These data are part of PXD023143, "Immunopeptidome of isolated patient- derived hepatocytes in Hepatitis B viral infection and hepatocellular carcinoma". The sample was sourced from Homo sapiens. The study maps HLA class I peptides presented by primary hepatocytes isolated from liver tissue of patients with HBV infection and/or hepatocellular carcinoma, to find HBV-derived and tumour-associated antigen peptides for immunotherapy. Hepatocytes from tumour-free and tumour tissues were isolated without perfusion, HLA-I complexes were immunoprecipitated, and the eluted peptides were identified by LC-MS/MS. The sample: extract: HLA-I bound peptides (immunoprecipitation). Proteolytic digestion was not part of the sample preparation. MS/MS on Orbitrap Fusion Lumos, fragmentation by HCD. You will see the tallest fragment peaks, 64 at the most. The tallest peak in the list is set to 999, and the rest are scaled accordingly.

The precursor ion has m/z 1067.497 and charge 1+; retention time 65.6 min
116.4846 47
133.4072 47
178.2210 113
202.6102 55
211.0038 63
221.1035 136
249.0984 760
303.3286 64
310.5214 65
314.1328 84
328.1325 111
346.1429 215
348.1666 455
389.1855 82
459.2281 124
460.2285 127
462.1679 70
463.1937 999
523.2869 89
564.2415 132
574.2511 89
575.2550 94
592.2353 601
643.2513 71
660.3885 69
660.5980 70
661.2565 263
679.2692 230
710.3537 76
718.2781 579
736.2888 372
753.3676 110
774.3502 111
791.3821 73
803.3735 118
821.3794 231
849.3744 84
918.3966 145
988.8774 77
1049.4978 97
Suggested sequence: [Gln->pyro-Glu]-QHVDESGLSL
Est. probability: 99%
Formula: C45H70N12O18
Calculated mass: 1066.4931 Da
Explained intensity: 69%
Backbone bonds with an ion: 7 of 9
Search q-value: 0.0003
Source protein: HAUS augmin-like complex subunit 4 (HAUS4, Q9H6D7)
Protein positions: 49-58
Order not shown by the fragments: Q1-H2, S9-L10
Peak labels:
221.1035: a2
249.0984: b2
348.1666: b3
463.1937: b4
564.2415: a5
592.2353: b5
661.2565: b6-H2O
679.2692: b6
718.2781: b7-H2O
736.2888: b7
821.3794: a8
849.3744: b8
918.3966: b9-H2O
1049.4978: precursor-H2O